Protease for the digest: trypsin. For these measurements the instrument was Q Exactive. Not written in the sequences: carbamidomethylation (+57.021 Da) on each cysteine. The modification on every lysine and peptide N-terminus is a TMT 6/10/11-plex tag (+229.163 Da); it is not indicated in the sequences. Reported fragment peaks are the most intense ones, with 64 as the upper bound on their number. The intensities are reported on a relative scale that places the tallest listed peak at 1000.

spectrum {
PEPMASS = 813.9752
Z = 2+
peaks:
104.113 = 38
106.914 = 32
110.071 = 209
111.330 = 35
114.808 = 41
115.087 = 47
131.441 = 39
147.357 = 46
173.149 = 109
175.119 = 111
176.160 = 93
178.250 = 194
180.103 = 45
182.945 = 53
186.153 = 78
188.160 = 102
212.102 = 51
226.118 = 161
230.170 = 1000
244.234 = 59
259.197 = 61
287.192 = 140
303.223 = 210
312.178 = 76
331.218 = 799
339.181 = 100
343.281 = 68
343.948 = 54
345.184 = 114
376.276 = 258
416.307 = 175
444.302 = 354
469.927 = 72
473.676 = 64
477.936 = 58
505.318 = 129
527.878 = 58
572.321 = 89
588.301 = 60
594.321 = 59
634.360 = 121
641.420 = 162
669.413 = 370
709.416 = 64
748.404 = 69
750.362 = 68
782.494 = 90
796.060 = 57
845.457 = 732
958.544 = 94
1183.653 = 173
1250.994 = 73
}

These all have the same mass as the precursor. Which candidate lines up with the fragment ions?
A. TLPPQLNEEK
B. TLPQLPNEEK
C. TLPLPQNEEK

Result: B, TLPQLPNEEK. Matched b and y fragment ions: 7 for A, 11 for B and 7 for C.

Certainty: high, 99%
Assigned peaks:
  230.170 whole tag
  331.218 b1
  845.457 y5
  669.413 b4
  444.302 b2
  376.276 y1
  303.223 a1
  416.307 a2
  1183.653 y8
  641.420 a4
  226.118 int. PQ
  505.318 y2
  634.360 y3
  958.544 y6
  782.494 b5
  748.404 y4
  212.102 int. PN